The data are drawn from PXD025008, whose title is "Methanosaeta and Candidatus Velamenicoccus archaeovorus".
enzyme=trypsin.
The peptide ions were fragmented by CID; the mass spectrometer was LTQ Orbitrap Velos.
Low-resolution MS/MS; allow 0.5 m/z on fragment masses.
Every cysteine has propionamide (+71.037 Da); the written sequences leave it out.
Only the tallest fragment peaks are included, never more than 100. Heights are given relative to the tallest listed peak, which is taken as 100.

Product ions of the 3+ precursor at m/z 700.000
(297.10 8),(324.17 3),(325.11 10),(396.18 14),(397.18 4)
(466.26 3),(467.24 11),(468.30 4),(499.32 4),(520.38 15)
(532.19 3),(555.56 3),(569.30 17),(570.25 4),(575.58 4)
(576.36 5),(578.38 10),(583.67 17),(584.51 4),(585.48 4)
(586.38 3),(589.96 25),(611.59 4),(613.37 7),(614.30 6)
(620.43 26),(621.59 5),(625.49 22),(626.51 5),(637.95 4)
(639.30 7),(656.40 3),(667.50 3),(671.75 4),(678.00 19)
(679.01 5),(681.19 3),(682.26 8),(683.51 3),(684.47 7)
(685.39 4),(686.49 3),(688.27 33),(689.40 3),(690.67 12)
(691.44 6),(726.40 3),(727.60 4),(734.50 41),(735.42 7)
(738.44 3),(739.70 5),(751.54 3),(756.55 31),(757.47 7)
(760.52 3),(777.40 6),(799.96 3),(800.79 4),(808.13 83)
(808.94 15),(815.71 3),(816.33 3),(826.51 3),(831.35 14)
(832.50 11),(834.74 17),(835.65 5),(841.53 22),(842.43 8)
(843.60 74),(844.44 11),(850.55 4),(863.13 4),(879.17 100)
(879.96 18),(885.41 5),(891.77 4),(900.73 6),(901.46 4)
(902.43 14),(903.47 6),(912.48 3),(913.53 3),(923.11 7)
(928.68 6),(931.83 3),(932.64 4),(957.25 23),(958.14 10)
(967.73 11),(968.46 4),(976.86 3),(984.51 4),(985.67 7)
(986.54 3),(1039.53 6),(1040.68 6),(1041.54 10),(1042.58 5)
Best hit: QGGVAAFIDAEHAFDSTYAK
Probability: 0.99
Other contenders: n/a
PTMs: none; Elemental formula: C94H136N24O31; Calculated monoisotopic mass: 2096.9803 Da; Matched intensity: 59%; Cleavages seen: 12 of 19
Peak assignments:
| m/z | ion |
|---|---|
| 325.11 | b4-NH3 |
| 396.18 | b5-NH3 |
| 397.18 | b5-NH3 13C |
| 467.24 | b6-NH3 |
| 468.30 | b6-NH3 13C |
| 520.38 | y9++ |
| 569.30 | y5 |
| 570.25 | y5 13C |
| 589.96 | b12-H2O++ |
| 620.43 | y11++ |
| 625.49 | b13-H2O++ |
| 678.00 | y12++ |
| 684.47 | y6 |
| 685.39 | y6 13C |
| 734.50 | y13++ |
| 756.55 | b15-H2O++ |
| 808.13 | y14++ |
| 831.35 | y7 |
| 841.53 | b9-H2O |
| 843.60 | y15++ |
| 879.17 | y16++ |
| 902.43 | y8 |
| 903.47 | y8 13C |
| 957.25 | y18++ |
| 967.73 | b19-H2O++ |
| 1039.53 | y9 |
| 1041.54 | b11-H2O |
| 1042.58 | b11-H2O 13C |